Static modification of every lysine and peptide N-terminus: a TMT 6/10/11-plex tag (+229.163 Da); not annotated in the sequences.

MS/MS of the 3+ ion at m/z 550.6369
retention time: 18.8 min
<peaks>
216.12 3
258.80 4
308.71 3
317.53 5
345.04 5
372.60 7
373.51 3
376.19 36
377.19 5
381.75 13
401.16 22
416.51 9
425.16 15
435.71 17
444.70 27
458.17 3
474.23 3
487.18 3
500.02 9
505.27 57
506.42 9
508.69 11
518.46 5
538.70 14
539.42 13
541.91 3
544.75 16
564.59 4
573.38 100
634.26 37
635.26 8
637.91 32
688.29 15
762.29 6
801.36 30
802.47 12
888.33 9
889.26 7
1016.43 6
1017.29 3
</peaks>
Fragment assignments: 317.53 -> y(3)++, 376.19 -> y(1), 377.19 -> y(1) 13C, 381.75 -> y(4)++, 401.16 -> b(5)++, 425.16 -> y(5)++, 435.71 -> b(6)-H2O++, 444.70 -> b(6)++, 458.17 -> b(2), 487.18 -> y(2)-H2O, 505.27 -> y(2), 506.42 -> y(2) 13C, 508.69 -> b(7)++, 544.75 -> p-H2O+++, 573.38 -> b(8)++, 634.26 -> y(3), 635.26 -> y(3) 13C, 637.91 -> b(9)++, 688.29 -> b(4), 762.29 -> y(4), 801.36 -> b(5), 802.47 -> b(5) 13C, 888.33 -> b(6), 889.26 -> b(6) 13C, 1016.43 -> b(7), 1017.29 -> b(7) 13C
Best candidate: EVTELSQEEK
Confidence in the match: 0.99
Molecular formula: C65[13C]8H122N14[15N]2O26; Share of listed intensity explained: 86%; Backbone bonds with an ion: 7 of 9; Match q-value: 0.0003; Protein match: Transcription factor E2F3 (E2F3, O00716); Species: Homo sapiens; Order taken from the database: E1-V2, T3-E4

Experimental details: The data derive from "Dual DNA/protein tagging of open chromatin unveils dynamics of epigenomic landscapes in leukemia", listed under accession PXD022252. The origin of the sample is Homo sapiens. The sample: material: nuclear lysate; extract: streptavidin enrichment of biotin-tagged chromatin proteins. Proteins were proteolysed with trypsin. Instrument = LTQ Orbitrap; fragmentation = CID. Fragments were measured at unit resolution, so match them within 0.5 m/z.